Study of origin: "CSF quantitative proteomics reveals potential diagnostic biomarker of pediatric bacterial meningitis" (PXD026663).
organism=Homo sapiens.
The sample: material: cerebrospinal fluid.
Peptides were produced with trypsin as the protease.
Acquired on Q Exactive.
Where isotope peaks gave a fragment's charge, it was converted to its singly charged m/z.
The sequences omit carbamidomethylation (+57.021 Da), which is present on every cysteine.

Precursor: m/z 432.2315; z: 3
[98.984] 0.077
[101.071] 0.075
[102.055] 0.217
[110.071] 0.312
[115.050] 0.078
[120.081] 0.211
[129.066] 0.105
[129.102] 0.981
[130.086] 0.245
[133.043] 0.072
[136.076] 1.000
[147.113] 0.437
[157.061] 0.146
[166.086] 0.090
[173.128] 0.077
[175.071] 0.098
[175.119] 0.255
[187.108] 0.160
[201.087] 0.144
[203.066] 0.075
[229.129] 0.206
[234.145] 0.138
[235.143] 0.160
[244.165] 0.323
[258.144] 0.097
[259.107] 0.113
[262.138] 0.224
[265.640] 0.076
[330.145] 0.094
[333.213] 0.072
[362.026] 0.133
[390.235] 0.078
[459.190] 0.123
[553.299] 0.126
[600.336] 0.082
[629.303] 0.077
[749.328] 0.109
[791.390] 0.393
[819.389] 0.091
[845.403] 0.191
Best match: YGHSLALYKDK (confidence 99%)
PTMs: none; Precursor error: +0.7 ppm; Intensity explained: 47%; Bonds covered: 5 of 10; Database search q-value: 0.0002; Stretches of unproven order: Y1-A6
Fragment matches: 147.113 is y1 +K, 262.138 is y2 +D, 390.235 is y3 +K, 553.299 is y4 +Y, 629.303 is b6, 129.102 is y1-H2O, 130.086 is y1-NH3, 187.108 is y3-NH3(2+), 110.071 is immonium H, 136.076 is immonium Y